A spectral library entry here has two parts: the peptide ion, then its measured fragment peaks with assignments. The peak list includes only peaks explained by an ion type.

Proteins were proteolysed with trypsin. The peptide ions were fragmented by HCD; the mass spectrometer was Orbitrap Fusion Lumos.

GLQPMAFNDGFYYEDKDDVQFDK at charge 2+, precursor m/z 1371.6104
[120.081,19] [imm F]
[129.103,26] [y1-H2O]
[136.076,24] [imm Y]
[143.118,70] [a2]
[147.113,26] [y1]
[171.113,42] [b2]
[201.106,44] [PM-CO internal]
[226.119,25] [QP internal]
[229.101,68] [PM internal]
[262.140,37] [y2]
[299.172,47] [b3]
[300.138,100] [PMA internal]
[357.160,20] [QPM internal]
[396.226,24] [b4]
[409.209,61] [y3]
[519.257,20] [y4-H2O]
[520.240,32] [y4-NH3]
[537.268,43] [y4]
[636.337,44] [y5]
[676.277,43] [PMAFND internal]
[751.365,41] [y6]
[866.391,41] [y7]
[994.490,63] [y8]
[1109.514,47] [y9]
[1238.557,32] [y10]
[1401.619,53] [y11]
[1564.683,46] [y12]
[1768.773,48] [y14]
Confidence: 0.99